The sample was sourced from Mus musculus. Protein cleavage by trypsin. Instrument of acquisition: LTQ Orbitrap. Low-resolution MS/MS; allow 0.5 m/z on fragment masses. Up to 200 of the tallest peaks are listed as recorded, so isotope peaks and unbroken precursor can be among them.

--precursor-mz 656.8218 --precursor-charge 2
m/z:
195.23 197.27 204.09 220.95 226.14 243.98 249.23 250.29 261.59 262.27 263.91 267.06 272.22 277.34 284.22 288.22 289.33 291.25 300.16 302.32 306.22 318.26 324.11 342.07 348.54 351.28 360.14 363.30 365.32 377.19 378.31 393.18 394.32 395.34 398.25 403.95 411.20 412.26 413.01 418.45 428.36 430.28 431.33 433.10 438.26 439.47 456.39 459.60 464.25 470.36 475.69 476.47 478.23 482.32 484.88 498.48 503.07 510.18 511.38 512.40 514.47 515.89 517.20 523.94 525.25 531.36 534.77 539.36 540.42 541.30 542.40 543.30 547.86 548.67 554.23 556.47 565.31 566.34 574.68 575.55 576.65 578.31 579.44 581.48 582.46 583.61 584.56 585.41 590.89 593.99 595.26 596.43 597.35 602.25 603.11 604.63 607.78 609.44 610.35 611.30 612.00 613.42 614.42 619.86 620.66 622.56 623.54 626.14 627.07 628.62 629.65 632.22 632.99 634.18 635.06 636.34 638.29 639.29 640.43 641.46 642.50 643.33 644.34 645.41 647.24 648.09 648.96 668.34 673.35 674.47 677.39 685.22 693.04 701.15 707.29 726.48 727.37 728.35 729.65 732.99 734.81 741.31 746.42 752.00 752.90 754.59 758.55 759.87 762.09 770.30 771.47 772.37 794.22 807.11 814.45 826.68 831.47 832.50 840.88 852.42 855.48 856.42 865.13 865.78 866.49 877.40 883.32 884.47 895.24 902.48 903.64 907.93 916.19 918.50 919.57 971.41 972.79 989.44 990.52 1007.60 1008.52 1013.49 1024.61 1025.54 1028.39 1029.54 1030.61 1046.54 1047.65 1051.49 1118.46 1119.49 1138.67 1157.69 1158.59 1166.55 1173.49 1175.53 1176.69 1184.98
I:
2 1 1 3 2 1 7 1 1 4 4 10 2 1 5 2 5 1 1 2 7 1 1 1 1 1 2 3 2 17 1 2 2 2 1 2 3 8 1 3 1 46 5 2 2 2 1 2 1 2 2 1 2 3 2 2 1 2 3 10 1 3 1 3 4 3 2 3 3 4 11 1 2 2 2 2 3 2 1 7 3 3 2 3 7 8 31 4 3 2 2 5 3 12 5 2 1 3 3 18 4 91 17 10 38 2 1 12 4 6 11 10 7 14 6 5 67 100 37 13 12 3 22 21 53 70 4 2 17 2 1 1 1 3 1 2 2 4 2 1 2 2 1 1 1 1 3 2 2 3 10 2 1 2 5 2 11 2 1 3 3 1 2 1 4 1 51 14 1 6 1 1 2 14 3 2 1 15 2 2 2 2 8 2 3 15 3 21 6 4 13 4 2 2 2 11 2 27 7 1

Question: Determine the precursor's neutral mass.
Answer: 1311.629 Da; that is (m/z − 1.00728) times 2.

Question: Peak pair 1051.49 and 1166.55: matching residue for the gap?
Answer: It works out to 115.06, which fits aspartate (D) (residue mass 115.03).

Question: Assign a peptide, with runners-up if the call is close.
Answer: {"HEQFMPIPADK": "very strong"}

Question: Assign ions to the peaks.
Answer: 648.09 (p-H2O 2+) | 883.32 (b7) | 430.28 (y4) | 640.43 (y6) | 1175.53 (y10) | 1046.54 (y9) | 377.19 (b3-H2O) | 673.35 (b5) | 1029.54 (y9-NH3) | 884.47 (b7 iso1) | 918.50 (y8) | 641.46 (y6 iso1) | 542.40 (b4) | 1166.55 (b10) | 267.06 (b2) | 771.47 (y7) | 412.26 (y4-H2O) | 1176.69 (y10 iso1) | 1047.65 (y9 iso1) | 431.33 (y4 iso1) | 1051.49 (b9) | 262.27 (y2) | 866.49 (b7-NH3) | 1030.61 (y9-NH3 iso1) | 855.48 (a7) | 770.30 (b6) | 919.57 (y8 iso1) | 674.47 (b5 iso1) | 772.37 (y7 iso1) | 543.30 (b4 iso1) | 378.31 (b3-H2O iso1)

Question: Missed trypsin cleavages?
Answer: Missed cleavages: none.

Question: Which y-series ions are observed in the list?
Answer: y2, y4, y6, y7, y8, y9 and y10.